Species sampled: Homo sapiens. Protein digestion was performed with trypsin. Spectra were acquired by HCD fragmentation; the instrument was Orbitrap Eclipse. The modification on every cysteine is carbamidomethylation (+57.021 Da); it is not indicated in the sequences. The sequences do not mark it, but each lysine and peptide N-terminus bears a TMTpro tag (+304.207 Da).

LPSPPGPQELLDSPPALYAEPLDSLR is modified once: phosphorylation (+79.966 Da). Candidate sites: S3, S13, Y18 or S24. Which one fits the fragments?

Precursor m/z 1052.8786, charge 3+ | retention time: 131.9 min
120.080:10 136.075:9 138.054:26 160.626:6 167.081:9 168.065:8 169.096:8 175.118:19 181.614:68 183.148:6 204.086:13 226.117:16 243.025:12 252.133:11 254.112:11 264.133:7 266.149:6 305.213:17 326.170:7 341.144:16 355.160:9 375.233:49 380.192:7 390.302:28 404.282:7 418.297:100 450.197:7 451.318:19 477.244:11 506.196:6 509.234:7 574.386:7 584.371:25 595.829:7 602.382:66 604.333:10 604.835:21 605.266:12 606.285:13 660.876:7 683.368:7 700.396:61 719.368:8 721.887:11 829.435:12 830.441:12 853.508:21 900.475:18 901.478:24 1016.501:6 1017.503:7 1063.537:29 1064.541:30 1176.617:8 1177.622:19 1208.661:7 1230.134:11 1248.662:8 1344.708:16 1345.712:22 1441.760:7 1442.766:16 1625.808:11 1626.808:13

With the modification on S13 there is a fit to y9 at 1063.537, y10 at 1176.617 and y12 at 1344.708; with it on Y18 there is not. S13 fits b3 at 602.382 and b6 at 853.508; the alternative, S3, fails to. The ions y3 at 375.233, y6 at 700.396 and y9 at 1063.537 fit S13 and not S24. The modification is on S13: LPSPPGPQELLDS(+79.97)PPALYAEPLDSLR.

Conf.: 99%
Peak labels:
mz,ion
175.12,y1
375.23,y3
700.40,y6
829.44,y7
900.48,y8
1063.54,y9
1176.62,y10
1344.71,y12
1441.76,y13
418.30,b1
602.38,b3
853.51,b6
683.37,y6-NH3
1625.81,y15-H3PO4
584.37,b3-H2O
390.30,a1
574.39,a3
169.10,PA internal
226.12,PQ internal
252.13,PPG internal
266.15,PPA internal
326.17,PLD internal
355.16,PQE internal
380.19,PGPQ internal
477.24,PPGPQ internal
509.23,PGPQE internal
606.29,PPGPQE internal
136.08,imm(Y)
305.21,intact tag
830.44,y7 13C
1064.54,y9 13C
1345.71,y12 13C
1626.81,y15-H3PO4 13C